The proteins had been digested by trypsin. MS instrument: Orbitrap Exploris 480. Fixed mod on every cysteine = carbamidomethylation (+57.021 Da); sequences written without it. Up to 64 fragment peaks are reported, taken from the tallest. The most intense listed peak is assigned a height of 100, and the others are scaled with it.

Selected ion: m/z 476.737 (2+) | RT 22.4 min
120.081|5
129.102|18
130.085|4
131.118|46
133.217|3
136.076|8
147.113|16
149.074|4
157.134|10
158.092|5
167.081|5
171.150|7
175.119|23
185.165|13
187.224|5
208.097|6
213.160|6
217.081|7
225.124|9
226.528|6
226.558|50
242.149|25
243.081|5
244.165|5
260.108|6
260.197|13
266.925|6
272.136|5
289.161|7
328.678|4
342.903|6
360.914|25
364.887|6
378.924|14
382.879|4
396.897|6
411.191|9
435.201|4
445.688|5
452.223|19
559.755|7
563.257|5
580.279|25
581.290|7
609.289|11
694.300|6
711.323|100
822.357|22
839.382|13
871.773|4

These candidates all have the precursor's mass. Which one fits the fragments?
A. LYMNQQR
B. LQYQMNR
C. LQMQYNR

LQMQYNR (C).

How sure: firm, 99%
Interpreted peaks:
175.119  y1+
289.161  y2+
452.223  y3+
580.279  y4+
711.323  y5+
839.382  y6+
242.149  b2+
158.092  y1-NH3+
272.136  y2-NH3+
435.201  y3-NH3+
563.257  y4-NH3+
694.300  y5-NH3+
822.357  y6-NH3+
225.124  b2-NH3+
260.108  int QM
136.076  Imm-Y